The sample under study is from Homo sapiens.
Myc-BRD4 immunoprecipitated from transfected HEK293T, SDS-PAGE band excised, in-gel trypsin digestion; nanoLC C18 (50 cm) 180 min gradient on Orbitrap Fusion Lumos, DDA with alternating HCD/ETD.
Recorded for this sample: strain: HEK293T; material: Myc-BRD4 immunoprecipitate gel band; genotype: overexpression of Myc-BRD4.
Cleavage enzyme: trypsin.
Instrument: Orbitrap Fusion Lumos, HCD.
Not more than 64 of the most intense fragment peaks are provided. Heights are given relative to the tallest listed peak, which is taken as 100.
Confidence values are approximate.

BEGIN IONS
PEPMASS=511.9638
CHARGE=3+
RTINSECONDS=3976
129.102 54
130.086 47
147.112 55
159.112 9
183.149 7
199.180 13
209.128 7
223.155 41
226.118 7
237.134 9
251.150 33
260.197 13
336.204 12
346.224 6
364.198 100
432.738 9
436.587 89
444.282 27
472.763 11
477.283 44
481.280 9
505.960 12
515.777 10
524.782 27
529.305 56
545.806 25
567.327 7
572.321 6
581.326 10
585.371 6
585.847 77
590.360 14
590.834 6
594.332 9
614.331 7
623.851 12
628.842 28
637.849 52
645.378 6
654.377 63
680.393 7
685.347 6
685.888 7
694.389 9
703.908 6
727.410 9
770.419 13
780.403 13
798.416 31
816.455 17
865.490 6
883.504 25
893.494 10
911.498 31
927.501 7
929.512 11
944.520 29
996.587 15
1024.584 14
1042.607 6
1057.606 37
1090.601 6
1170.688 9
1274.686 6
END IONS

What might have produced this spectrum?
{"[+27.9949]-VVHIIQSREPSLK": "probable"}

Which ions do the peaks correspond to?
147.112 -> y1+, 260.197 -> y2+, 444.282 -> y4+, 816.455 -> y7+, 944.520 -> y8+, 472.763 -> y8++, 1057.606 -> y9+, 529.305 -> y9++, 1170.688 -> y10+, 585.847 -> y10++, 654.377 -> y11++, 436.587 -> y11+++, 703.908 -> y12++, 364.198 -> b3+, 477.283 -> b4+, 481.280 -> b8++, 1090.601 -> b9+, 545.806 -> b9++, 594.332 -> b10++, 1274.686 -> b11+, 637.849 -> b11++, 694.389 -> b12++, 129.102 -> y1-H2O+, 130.086 -> y1-NH3+, 645.378 -> y11-H2O++, 209.128 -> b2-H2O+, 628.842 -> b11-H2O++, 336.204 -> a3+, 505.960 -> precursor-H2O+++, 223.155 -> int(HI-CO), 237.134 -> int(VH), 251.150 -> int(HI)